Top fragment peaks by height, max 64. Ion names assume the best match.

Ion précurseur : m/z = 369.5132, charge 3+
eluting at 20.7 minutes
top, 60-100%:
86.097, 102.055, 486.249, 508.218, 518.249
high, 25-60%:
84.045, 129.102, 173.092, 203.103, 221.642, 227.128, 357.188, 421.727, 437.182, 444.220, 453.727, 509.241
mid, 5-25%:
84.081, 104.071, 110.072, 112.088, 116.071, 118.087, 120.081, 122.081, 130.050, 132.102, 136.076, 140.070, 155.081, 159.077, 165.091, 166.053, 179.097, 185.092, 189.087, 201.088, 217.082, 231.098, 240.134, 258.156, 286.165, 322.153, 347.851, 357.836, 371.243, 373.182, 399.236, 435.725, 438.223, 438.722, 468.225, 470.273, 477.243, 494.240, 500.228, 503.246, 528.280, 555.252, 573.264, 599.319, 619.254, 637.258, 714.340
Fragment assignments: Imm-E-H2O 84.045, Imm-L/I 86.097, Imm-E 102.055, Imm-R-NH3 112.088, y(1)+ 166.053, a(2)+ 173.092, b(3)++ 179.097, b(2)+ 201.088, b(4)-NH3++ 227.128, y(2)-CH4SO+ 258.156, y(2)+ 322.153, b(3)+ 357.188, y(3)-CH4SO+ 373.182, internal-ERL 399.236, y(7)-CH4SO++ 421.727, y(3)+ 437.182, y(4)-CH4SO+ 444.220, y(7)++ 453.727, b(4)+ 470.273, y(8)-CH4SO++ 486.249, y(4)+ 508.218, y(8)-H2O++ 509.241, y(8)++ 518.249, internal-ERLE 528.280, y(5)-CH4SO+ 573.264, b(5)+ 599.319, y(5)-H2O+ 619.254, y(5)+ 637.258
Top candidate: AERLEADRM[+15.9949] (very strong, 99%)
Theoretical neutral mass: 1105.5186 Da | Precursor mass error: -0.8 ppm | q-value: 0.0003 | From protein: Ezrin (EZR, P15311) | Position in protein: 386-394 | Protein's organism: Homo sapiens

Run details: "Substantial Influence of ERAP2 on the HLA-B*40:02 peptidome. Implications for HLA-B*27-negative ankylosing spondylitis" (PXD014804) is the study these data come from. The specimen is from Homo sapiens. Recorded for this sample: strain: HMy2.C1R transfected with HLA-B*40:02; material: B lymphoblastoid cells; extract: HLA class I-bound peptides (W6/32 immunoaffinity, acid elution). These peptides were analyzed without prior protease digestion. Mass spectrometer: Q Exactive. Fragmentation method: HCD.